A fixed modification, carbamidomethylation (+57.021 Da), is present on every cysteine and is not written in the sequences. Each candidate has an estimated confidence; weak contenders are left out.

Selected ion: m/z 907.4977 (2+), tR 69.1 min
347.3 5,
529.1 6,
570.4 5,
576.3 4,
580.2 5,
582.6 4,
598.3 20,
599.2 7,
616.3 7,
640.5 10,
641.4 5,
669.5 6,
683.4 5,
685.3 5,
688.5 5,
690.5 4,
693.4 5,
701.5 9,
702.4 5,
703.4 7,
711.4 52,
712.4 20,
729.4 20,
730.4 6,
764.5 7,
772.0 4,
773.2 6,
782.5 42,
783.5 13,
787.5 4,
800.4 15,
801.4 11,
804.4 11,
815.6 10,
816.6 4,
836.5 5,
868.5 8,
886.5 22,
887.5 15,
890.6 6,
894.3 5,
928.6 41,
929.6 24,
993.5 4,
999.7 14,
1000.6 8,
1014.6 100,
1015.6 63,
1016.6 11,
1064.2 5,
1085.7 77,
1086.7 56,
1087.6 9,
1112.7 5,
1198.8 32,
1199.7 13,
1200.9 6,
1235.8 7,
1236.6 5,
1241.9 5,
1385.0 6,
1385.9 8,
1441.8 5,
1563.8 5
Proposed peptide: ATVTGWIAPITDQLTAR (confidence 99%)
Molecular formula: C81H132N22O25
Calculated mass: 1812.9734 Da
Error: +4.1 ppm
Cleavages seen: 8 of 16
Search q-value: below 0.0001
From protein: Metallo-beta-lactamase (L860_05045, A0A9X5LV59)
Residues: 241-257
Taxon: Cutibacterium granulosum
Assigned peaks: y9 1014.6, y10 1085.7, y9 iso1 1015.6, y10 iso1 1086.7, b7-H2O 711.4, b8-H2O 782.5, y11 1198.8, b7 729.4, b7-H2O iso1 712.4, b6-H2O 598.3, b8 800.4, b8-H2O iso1 783.5, y11 iso1 1199.7, y7 804.4, a7 701.5, b6-H2O iso1 599.2, y6 703.4, b6 616.3, b7 iso1 730.4, y5-H2O 570.4, y3 347.3, y13 1441.8, y14++ 772.0, y7-NH3 787.5

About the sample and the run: Source species: Cutibacterium granulosum DSM 20700. Digestion protease: trypsin. Acquisition details: instrument Orbitrap Fusion Lumos, fragmentation CID. The fragment scans are low resolution (about ±0.5 m/z).